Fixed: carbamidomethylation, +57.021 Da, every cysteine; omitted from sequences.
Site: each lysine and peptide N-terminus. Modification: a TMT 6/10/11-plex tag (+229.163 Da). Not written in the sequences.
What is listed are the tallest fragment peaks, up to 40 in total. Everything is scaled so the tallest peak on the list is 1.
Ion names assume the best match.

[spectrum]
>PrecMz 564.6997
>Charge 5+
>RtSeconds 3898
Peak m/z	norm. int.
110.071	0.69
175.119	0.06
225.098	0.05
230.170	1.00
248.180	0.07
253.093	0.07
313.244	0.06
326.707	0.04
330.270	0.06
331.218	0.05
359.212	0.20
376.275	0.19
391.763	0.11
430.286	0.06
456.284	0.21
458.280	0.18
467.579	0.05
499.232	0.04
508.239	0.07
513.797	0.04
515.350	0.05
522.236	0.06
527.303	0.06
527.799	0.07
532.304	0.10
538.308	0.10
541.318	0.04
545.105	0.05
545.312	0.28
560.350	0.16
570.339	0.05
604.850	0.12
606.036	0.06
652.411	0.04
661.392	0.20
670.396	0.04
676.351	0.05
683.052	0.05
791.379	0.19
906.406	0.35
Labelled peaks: y1 +K at 376.275 | y4^2+ +LHR at 391.763 | y5^2+ +E at 456.284 | y6^2+ +D at 513.797 | y7^2+ +L at 570.339 | b1 +E at 359.212 | b2 +V at 458.280 | b3 +S at 545.312 | b4 +M at 676.351 | b5 +D at 791.379 | b6 +D at 906.406 | b7^2+ +H at 522.236 | b8^3+ +K at 467.579 | y2-NH3 at 515.350 | y3-NH3 at 652.411 | y3-NH3^2+ at 326.707 | y8-H3PO4^2+ at 604.850 | y9-H3PO4^2+ at 661.392 | b3-H2O at 527.303 | a1 at 331.218 | a2 at 430.286 | precursor-H3PO4^5+ at 545.105 | internal DH-CO at 225.098 | internal DH at 253.093 | imm(H) at 110.071 | tag ion at 230.170
Peptide candidates:
1) EVSMDDHKLS[+79.9663]LDELHRK	0.99
Mods: phosphorylation on S10 | Matched intensity: 82% | Bonds covered: 13 of 16 | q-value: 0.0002 | Organism: Homo sapiens | Precursor neutral mass: 2818.462 Da | Stretches of unproven order: L9-S10, L14-R16

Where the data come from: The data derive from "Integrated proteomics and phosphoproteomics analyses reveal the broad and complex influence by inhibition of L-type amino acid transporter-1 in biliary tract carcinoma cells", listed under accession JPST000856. The specimen is from Homo sapiens. Conditions of this sample: strain: HuCCT1; material: biliary tract cancer cells; extract: IMAC phosphopeptide enrichment. The digesting enzyme was trypsin. Note that the instrument was Q Exactive.